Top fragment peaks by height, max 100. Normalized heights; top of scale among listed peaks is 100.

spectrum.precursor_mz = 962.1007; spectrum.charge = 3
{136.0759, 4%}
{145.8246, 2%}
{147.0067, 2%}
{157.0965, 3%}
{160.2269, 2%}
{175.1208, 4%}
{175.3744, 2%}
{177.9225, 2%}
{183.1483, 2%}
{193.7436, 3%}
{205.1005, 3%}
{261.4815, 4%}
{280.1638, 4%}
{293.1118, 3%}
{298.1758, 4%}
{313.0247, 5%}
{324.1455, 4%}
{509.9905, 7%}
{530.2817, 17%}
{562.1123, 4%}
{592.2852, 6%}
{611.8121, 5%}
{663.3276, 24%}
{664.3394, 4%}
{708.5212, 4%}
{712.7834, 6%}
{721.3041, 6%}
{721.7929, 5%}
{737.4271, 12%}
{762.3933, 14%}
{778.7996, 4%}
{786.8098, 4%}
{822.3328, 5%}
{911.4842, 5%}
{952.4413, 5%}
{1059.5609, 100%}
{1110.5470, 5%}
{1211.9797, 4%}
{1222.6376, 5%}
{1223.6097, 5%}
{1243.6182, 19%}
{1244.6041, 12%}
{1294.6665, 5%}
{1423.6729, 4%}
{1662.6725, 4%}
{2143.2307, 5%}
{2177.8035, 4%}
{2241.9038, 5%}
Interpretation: TMNNSAENHTANSSMAYPSLVAMASQR selected as M+1
Estimated probability: 0.60
Annotation: {"Imm-Y": 136.0759, "y1": 175.1208, "a2": 205.1005, "int. PSL-H2O": 280.1638, "int. PSL": 298.1758, "y10 2+": 530.2817, "y5": 592.2852, "y11 2+": 611.8121, "y6": 663.3276, "b14-H2O 2+": 721.3041, "b14-NH3 2+": 721.7929, "y7": 762.3933, "b15-H2O 2+": 786.8098, "b16-H2O 2+": 822.3328, "y10": 1059.5609, "y11": 1222.6376}

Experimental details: The sample material stems from Homo sapiens. Digested with trypsin. The spectra were recorded with HCD fragmentation.